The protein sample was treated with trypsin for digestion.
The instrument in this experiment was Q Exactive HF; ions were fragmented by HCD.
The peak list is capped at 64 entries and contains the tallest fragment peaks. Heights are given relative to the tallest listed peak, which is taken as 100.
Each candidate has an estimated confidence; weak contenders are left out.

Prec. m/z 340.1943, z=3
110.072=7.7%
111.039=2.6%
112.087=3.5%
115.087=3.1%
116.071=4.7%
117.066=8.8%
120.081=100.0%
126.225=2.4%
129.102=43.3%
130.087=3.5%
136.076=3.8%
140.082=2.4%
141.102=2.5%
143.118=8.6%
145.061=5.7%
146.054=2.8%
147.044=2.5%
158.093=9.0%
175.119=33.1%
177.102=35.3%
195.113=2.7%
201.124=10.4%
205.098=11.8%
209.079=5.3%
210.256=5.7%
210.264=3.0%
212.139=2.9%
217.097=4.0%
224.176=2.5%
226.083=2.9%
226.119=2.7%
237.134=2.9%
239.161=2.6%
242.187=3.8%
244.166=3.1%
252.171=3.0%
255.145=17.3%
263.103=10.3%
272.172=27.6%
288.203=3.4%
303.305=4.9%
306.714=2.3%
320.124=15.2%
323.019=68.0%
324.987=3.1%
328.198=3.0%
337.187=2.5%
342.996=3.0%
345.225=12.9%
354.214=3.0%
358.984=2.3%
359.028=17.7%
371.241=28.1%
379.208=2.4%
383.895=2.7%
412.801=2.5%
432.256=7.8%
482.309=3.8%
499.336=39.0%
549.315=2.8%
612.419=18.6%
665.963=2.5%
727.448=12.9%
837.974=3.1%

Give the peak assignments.
175.119 y1 +R; 272.172 y2 +P; 371.241 y3 +V; 499.336 y4 +K; 612.419 y5 +I; 306.714 y5²⁺; 727.448 y6 +D; 145.061 b2 +SG; 158.093 y1-NH3; 255.145 y2-NH3; 354.214 y3-NH3; 482.309 y4-NH3; 117.066 a2; 177.102 internal GF-CO; 205.098 internal GF; 242.187 internal IK; 263.103 internal FD; 320.124 internal GFD; 112.087 immonium R-NH3; 120.081 immonium F

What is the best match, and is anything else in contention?
SGFDIKVPR
Chance of being right: 0.99

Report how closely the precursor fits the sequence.
From the calculated m/z, 340.1942, an error of +0.3 ppm follows.